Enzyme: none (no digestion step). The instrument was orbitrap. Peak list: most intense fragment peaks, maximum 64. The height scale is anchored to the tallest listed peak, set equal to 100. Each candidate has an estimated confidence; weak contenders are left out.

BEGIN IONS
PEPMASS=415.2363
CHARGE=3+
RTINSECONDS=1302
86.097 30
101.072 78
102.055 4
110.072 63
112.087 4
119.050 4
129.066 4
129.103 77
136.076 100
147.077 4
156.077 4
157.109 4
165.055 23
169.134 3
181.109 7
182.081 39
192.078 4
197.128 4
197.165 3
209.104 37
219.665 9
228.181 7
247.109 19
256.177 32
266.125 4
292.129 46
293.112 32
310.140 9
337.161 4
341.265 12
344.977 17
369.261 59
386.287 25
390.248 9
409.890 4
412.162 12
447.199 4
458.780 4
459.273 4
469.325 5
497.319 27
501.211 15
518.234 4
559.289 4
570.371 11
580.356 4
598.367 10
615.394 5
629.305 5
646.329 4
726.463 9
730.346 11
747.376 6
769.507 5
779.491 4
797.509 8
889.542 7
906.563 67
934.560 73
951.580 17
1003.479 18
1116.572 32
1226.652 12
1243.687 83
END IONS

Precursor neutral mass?
A neutral mass of 1242.687 Da follows from (m/z − 1.00728) × 3.

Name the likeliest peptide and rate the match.
RVLQTKAHQY - 99%

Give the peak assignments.
136.076: Y immonium
1243.687: p
101.072: Q immonium
934.560: b8
906.563: a8
110.072: H immonium
369.261: b3
292.129: y2-H2O
182.081: y1
209.104: int AH
256.177: b2
293.112: y2-NH3
86.097: L/I immonium
497.319: b4
501.211: y4-NH3
341.265: a3
570.371: a5
730.346: y6-NH3
598.367: b5
310.140: y2
726.463: b6
390.248: b7-H2O 2+
181.109: int AH-CO
228.181: a2
747.376: y6
629.305: y5-NH3
469.325: a4
337.161: int AHQ
266.125: int HQ
518.234: y4
646.329: y5
580.356: b5-H2O
112.087: R-NH3 immonium
459.273: b8-NH3 2+
447.199: y3
779.491: b7-H2O
458.780: b8-H2O 2+

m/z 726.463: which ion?
The peak at m/z 726.463 is b6: the first 6 residues (RVLQTK), charge 1+.